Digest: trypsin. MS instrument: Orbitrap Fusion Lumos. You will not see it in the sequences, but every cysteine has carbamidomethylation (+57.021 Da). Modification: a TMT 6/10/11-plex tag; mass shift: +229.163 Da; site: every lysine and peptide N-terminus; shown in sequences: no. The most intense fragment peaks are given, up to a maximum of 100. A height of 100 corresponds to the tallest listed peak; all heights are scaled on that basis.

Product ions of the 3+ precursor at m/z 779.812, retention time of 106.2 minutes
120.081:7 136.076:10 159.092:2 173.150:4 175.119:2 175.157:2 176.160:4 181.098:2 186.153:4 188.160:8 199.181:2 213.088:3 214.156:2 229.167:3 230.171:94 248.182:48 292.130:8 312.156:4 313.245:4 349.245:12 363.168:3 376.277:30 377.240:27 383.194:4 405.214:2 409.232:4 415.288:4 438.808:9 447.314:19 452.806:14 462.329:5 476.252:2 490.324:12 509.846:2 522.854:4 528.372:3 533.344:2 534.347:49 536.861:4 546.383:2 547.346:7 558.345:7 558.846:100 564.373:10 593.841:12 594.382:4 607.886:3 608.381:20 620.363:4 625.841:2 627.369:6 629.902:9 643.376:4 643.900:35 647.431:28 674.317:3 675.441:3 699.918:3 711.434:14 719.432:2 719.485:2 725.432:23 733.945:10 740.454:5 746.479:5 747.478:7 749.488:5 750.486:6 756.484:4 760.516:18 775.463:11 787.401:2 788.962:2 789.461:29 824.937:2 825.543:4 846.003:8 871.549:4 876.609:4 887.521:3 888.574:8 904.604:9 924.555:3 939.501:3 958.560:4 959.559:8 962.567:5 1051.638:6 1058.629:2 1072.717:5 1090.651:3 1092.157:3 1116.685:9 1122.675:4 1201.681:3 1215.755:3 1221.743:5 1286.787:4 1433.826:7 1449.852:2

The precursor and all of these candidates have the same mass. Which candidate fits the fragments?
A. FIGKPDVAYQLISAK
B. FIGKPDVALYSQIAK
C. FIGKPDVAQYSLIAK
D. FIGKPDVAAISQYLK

A
Ion types: b and y; matched: 26 for A, 18 for B, 20 for C and 17 for D.

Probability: 99%
Fragment ions: [(120.081, "Imm-F"), (136.076, "Imm-Y"), (213.088, "int PD"), (230.171, "whole tag"), (292.130, "int YQ"), (312.156, "int PDV"), (349.245, "a1"), (363.168, "int AYQ"), (376.277, "y1"), (377.240, "b1"), (383.194, "int PDVA"), (405.214, "int YQL"), (415.288, "int GK"), (447.314, "y2"), (452.806, "b4^2+"), (462.329, "a2"), (476.252, "int AYQL"), (490.324, "b2"), (528.372, "int IGK"), (534.347, "y3"), (547.346, "b3"), (558.846, "b6^2+"), (608.381, "b7^2+"), (627.369, "int GKPD"), (643.900, "b8^2+"), (647.431, "y4"), (674.317, "int PDVAYQ"), (725.432, "b9^2+"), (760.516, "y5"), (789.461, "b10^2+"), (846.003, "b11^2+"), (871.549, "y6-NH3"), (876.609, "a4"), (888.574, "y6"), (904.604, "b4"), (924.555, "y13^2+"), (1051.638, "y7"), (1116.685, "b6"), (1122.675, "y8"), (1215.755, "b7"), (1221.743, "y9"), (1286.787, "b8"), (1433.826, "y11"), (1449.852, "b9")]